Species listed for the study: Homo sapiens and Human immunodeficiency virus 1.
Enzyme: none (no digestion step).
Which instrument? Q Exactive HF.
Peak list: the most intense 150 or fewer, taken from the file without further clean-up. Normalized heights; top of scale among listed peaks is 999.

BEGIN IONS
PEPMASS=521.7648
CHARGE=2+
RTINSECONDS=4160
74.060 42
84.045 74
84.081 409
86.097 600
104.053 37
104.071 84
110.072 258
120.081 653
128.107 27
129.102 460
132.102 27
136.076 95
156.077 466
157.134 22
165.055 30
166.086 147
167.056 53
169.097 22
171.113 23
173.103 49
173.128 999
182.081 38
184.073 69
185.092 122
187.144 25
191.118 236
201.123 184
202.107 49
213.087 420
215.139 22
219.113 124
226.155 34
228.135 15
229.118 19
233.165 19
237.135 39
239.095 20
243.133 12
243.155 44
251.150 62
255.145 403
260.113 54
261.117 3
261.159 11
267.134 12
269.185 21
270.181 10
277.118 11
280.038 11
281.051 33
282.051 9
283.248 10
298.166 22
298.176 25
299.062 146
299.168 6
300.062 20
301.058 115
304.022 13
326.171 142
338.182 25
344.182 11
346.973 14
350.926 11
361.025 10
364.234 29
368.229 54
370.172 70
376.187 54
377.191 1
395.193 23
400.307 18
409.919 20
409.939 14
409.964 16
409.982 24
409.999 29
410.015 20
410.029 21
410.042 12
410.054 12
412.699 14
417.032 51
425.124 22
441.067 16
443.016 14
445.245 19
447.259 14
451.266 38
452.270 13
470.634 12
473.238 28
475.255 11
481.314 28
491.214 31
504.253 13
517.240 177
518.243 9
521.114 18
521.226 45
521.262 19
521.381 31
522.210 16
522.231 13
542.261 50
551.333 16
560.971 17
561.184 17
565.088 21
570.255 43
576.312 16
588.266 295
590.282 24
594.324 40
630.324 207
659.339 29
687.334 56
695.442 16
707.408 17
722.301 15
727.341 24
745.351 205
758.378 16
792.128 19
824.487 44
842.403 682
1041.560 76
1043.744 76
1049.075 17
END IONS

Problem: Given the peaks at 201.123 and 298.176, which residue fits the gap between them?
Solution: The residue matching the gap of 97.053 is proline (P), residue mass 97.053.

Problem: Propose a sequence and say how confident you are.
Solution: SIPDIFDVH [almost certain]

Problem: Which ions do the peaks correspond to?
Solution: 86.097 is immonium L/I, 110.072 is immonium H, 120.081 is immonium F, 156.077 is y1, 173.128 is a2, 185.092 is PD-CO internal, 201.123 is b2, 213.087 is PD internal, 229.118 is DI internal, 233.165 is IF-CO internal, 237.135 is y2-H2O, 255.145 is y2, 261.159 is IF internal, 270.181 is a3, 298.176 is b3, 326.171 is IPD internal, 370.172 is y3, 376.187 is DIF internal, 377.191 is DIF internal 13C, 395.193 is b4-H2O, 412.699 is y7-H2O²⁺, 473.238 is PDIF internal, 475.255 is IFDV internal, 491.214 is DIFD internal, 517.240 is y4, 518.243 is y4 13C, 588.266 is PDIFD internal, 630.324 is y5, 687.334 is PDIFDV internal, 727.341 is y6-H2O, 745.351 is y6, 842.403 is y7

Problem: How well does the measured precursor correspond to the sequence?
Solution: Theory gives m/z 521.7638; the error is then +1.9 ppm.